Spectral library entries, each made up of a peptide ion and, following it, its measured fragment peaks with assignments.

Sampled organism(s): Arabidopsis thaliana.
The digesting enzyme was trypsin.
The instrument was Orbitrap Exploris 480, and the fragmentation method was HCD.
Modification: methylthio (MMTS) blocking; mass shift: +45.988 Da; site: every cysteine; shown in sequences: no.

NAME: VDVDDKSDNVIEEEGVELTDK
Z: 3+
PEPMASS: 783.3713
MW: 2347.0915
m/z (Th),rel_int %,label
120.081,13,
129.103,37,y1-H2O
130.087,10,y1-NH3
136.076,84,
147.113,24,y1
157.098,5,internal GV
169.098,7,
185.165,4,
187.108,22,a2
215.103,39,b2
215.139,12,internal LT
226.119,7,
226.156,5,
227.287,5,
227.303,8,
231.098,5,internal EE-CO
241.083,17,internal EE-H2O
243.134,17,internal IE
244.130,8,y2-H2O
244.166,53,
259.093,16,internal EE
262.141,27,y2
272.125,8,
279.098,5,
286.141,8,internal EGV
314.172,4,b3
330.131,5,internal DVD
336.120,4,
357.251,7,
363.188,35,y3
369.178,6,
370.125,4,internal EEE-H2O
372.179,5,internal IEE
388.137,5,internal EEE
389.184,5,
397.174,6,
407.194,6,
415.183,5,internal EEGV
416.179,6,internal SDNV
427.147,6,
462.221,4,
476.273,29,y4
486.202,7,b9-NH3++
494.716,23,b9++
498.223,5,
516.233,5,a5
521.740,6,
526.217,8,b5-H2O
530.252,22,
544.229,8,b5
544.274,4,
544.753,5,
587.306,8,y5-H2O
605.315,41,y5
642.272,6,
659.301,7,
660.292,5,
672.321,10,b6
675.258,5,
704.385,14,y6
746.332,4,
757.299,8,
759.354,6,b7
761.405,77,y7
774.328,19,
786.351,4,
856.370,6,b8-H2O
872.439,11,y8-H2O
873.392,13,
874.382,15,b8
887.408,5,
889.358,7,
890.449,41,y8
956.940,11,
960.443,6,
970.414,5,b9-H2O
971.406,11,b9-NH3
983.471,4,
988.424,76,b9
1001.486,12,y9-H2O
1016.455,4,
1017.974,5,y18++
1019.492,48,y9
1035.482,5,b19-NH3++
1059.497,8,a10
1067.509,5,y19++
1069.485,8,b10-H2O
1070.474,13,b10-NH3
1084.485,4,
1087.493,72,b10
1092.501,8,b20-H2O++
1092.993,12,b20-NH3++
1112.518,7,
1125.022,7,y20++
1130.525,22,y10-H2O
1148.535,100,y10
1200.579,10,b11
1243.612,4,y11-H2O
1261.621,34,y11
1329.627,5,b12
Confidence in the match: 99%